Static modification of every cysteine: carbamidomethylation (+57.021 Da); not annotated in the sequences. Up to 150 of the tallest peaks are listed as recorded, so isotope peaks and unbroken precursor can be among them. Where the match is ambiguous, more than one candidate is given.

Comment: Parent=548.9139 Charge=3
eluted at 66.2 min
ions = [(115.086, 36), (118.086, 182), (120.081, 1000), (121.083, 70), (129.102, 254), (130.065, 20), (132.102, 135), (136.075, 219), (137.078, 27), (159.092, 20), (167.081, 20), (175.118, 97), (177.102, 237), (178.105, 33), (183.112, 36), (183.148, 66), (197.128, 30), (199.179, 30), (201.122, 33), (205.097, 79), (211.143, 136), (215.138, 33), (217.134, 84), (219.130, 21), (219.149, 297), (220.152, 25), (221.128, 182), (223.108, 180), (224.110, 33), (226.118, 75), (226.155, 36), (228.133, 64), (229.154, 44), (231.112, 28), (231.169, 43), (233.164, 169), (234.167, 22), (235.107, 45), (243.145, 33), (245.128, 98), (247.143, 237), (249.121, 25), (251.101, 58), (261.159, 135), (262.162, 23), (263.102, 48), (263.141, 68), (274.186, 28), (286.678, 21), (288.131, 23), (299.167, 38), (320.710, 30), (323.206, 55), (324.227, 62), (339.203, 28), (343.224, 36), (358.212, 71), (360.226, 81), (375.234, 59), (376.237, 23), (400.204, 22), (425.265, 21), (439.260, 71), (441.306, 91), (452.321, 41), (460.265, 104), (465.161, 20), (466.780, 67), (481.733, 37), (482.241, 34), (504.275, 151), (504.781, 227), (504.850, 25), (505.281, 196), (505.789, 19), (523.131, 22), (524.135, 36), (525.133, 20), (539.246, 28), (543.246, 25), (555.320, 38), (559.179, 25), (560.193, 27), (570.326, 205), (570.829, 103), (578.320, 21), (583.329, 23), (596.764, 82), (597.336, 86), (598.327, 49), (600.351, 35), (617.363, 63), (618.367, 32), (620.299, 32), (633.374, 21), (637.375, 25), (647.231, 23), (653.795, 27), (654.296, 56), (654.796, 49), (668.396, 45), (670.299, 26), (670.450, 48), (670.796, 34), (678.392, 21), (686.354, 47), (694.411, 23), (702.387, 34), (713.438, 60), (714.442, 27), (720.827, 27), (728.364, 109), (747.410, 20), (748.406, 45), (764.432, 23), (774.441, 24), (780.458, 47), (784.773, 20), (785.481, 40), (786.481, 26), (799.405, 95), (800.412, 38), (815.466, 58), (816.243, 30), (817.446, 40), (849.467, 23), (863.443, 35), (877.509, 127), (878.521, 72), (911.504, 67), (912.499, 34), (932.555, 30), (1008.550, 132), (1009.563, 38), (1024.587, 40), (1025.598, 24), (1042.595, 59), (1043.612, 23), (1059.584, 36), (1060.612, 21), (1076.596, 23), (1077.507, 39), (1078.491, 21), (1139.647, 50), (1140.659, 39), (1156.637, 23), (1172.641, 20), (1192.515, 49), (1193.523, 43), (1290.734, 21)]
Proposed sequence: GFTFDDYAMHWVR
Match probability: 99%
Chemical formula: C77H101N19O20S | Calculated monoisotopic mass: 1643.7191 Da | Precursor mass error: +0.5 ppm | Share of listed intensity explained: 28% | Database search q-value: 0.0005 | Termini: one end was not made by the enzyme | Order not fixed by the main ion series: G1-F2
Peak labels: y(1) (175.118); y(2) (274.186); y(3) (460.265); y(4) (597.336); y(4) 2+ (299.167); y(5) (728.364); y(6) (799.405); y(6) 2+ (400.204); y(7) 2+ (481.733); y(8) (1077.507); y(8) 2+ (539.246); y(9) (1192.515); y(9) 2+ (596.764); y(10) 2+ (670.299); y(11) 2+ (720.827); b(2) (205.097); b(3)-H2O (288.131); a(2) (177.102); prec-NH3 3+ (543.246); internal-DDYA (465.161); imm F (120.081); imm Y (136.075); imm W (159.092); imm F iso1 (121.083); imm Y iso1 (137.078); a(2) iso1 (178.105); y(10) 2+ iso1 (670.796); y(6) iso1 (800.412); y(9) iso1 (1193.523)

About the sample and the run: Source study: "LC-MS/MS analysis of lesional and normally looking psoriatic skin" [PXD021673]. Species of origin: Homo sapiens. Recorded for this sample: material: healthy skin; clinical group: healthy volunteer. Enzymatic digestion was performed using trypsin. Instrument used: Q Exactive. Fragmentation used: HCD.